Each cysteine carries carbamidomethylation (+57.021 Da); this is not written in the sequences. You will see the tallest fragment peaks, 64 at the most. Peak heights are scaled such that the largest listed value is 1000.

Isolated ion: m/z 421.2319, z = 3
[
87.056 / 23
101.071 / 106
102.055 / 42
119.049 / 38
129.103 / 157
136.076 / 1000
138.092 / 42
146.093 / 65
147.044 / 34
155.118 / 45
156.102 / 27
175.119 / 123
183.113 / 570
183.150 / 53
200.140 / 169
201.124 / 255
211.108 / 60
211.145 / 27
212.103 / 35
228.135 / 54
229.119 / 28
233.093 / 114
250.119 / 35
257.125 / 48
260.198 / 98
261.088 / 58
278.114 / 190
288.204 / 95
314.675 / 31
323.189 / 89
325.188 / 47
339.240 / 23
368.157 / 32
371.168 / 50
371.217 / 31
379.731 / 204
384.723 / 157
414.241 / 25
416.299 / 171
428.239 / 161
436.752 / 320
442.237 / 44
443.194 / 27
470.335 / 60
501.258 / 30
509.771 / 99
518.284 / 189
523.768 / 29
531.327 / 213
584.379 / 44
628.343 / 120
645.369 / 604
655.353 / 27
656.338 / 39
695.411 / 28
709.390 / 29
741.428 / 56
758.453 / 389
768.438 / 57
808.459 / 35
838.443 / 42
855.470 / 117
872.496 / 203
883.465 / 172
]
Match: [Acetyl]-LSNFLDNKIR
Probability: 85%
Alternatives: something else (15%)
Modified residues: acetylation on the N-terminus; Mass error: -6.9 ppm; Share of listed intensity explained: 28%; Bond coverage: 6 of 9; Observed mass: 1260.674 Da
Fragment matches: 87.06 imm. N; 156.10 b1; 175.12 y1; 200.14 y3-17^2; 288.20 y2; 314.68 y5-17^2; 323.19 y5^2; 371.22 y6-17^2; 379.73 y6^2; 416.30 y3; 628.34 y5-17; 645.37 y5; 741.43 y6-17; 758.45 y6

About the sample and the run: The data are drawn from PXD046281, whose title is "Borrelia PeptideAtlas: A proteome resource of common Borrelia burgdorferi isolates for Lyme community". Origin (species): Borreliella burgdorferi. Sample conditions: run type: fraction series; strain: B31-5A4; extract: total proteome, high pH reversed-phase fractionation; fraction: fraction 14.